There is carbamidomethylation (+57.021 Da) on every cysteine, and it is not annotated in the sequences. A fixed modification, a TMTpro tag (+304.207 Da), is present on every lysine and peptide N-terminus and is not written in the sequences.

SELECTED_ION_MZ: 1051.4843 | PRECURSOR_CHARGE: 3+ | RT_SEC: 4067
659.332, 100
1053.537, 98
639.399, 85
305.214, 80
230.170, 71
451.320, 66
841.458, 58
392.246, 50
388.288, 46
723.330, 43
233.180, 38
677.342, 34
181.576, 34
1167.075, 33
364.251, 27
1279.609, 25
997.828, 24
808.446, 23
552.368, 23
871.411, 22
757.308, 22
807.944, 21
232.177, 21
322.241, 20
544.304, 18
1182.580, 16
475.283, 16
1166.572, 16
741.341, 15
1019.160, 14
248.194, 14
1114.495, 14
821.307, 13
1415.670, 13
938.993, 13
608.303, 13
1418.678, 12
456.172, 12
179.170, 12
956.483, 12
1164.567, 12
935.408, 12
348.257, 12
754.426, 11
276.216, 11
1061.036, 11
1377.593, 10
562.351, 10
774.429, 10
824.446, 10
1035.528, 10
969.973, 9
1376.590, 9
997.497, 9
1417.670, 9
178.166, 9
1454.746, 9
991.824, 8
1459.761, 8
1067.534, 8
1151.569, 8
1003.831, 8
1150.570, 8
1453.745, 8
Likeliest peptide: SM[+15.9949]S[+79.9663]DPDQDFDKEPDSDSTK (98%)
Elemental formula: C110[13C]21H206N25[15N]6O53PS; Precursor error: -1.6 ppm; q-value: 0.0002; Measured neutral mass: 3151.431 Da
Peak annotations:
* 305.214 = whole tag
* 364.251 = a1
* 392.246 = b1
* 451.320 = y1
* 456.172 = internal DPDQ
* 475.283 = b2-CH4SO
* 552.368 = y2
* 562.351 = internal KE
* 608.303 = b3-H3PO4
* 639.399 = y3
* 723.330 = b4-H3PO4
* 754.426 = y4
* 757.308 = b4-CH4SO
* 774.429 = internal DKEP
* 807.944 = y9++
* 808.446 = y9++ isotope
* 821.307 = b4
* 824.446 = internal FDKE
* 841.458 = y5
* 935.408 = b6-H3PO4
* 938.993 = y11++
* 956.483 = y6
* 1035.528 = y7-H2O
* 1053.537 = y7
* 1164.567 = y8-H2O
* 1166.572 = y15++
* 1167.075 = y15++ isotope
* 1182.580 = y8

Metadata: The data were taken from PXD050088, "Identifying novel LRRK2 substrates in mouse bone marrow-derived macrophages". This sample is of Mus musculus origin. Sample conditions: material: bone marrow-derived macrophages. Proteins were subjected to digestion with trypsin. Instrument and fragmentation method: Orbitrap Eclipse, HCD.